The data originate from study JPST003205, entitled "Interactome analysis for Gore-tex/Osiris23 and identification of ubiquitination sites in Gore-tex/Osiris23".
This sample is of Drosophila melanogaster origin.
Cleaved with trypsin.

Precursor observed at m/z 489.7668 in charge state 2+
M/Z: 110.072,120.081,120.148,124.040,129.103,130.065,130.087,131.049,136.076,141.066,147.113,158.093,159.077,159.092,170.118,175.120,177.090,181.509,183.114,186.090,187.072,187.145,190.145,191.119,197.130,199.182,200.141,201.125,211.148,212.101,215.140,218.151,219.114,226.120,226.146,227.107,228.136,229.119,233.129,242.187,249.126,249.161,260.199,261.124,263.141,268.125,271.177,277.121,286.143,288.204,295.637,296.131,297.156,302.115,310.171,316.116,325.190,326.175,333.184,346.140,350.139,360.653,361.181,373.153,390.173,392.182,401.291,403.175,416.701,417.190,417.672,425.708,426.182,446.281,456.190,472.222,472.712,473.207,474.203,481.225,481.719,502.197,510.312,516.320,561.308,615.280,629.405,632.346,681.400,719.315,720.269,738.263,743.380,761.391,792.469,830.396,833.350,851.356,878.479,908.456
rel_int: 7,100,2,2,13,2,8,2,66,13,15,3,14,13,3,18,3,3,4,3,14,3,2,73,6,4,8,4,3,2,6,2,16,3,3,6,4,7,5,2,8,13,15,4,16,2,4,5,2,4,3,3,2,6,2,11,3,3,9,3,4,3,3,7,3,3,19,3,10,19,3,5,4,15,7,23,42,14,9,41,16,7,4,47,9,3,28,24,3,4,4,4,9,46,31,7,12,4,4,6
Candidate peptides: {"GEYIDLLR": "secure, 99%"}
Mods: none; Elemental formula: C44H71N11O14; Monoisotopic mass: 977.5182 Da; Intensity explained: 23%; From protein: LD11307p (Dmel\CG8545, A1Z909); Residues: 315-322
What each peak is: {"imm Y": 136.076, "y1-NH3": 158.093, "a2": 159.077, "y1": 175.120, "b2": 187.072, "y2-NH3": 271.177, "y2": 288.204, "b3": 350.139, "YID internal": 392.182, "y3": 401.291, "y4": 516.320, "y5": 629.405, "y6": 792.469}